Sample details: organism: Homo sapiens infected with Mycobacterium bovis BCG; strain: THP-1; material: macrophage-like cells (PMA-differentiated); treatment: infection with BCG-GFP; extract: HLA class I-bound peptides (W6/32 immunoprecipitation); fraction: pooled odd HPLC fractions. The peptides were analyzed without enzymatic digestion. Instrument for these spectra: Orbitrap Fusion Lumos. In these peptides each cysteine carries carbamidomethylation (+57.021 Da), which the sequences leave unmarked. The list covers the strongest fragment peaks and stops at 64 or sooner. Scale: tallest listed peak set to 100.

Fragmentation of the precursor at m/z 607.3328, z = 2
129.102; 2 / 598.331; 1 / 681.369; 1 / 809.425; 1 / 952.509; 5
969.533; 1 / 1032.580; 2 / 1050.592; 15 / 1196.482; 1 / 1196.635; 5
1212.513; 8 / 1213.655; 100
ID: FPHRQPLRY
Certainty: fairly high
PTMs: none | Formula: C57H84N18O12 | Error: -0.5 ppm | Bond coverage: 2 of 8 | Protein: Large ribosomal subunit protein mL38 (MRPL38, Q96DV4) | Location: 357-365 | Observed mass: 1212.651 Da | Stretches of unproven order: F1-P2, H3-R8
Assignments:
129.102; 2 [n/a] / 598.331; 1 [precursor-H2O++] / 681.369; 1 [n/a] / 809.425; 1 [n/a] / 952.509; 5 [y7-NH3]
969.533; 1 [y7] / 1032.580; 2 [b8] / 1050.592; 15 [n/a] / 1196.482; 1 [n/a] / 1196.635; 5 [n/a]
1212.513; 8 [n/a] / 1213.655; 100 [precursor]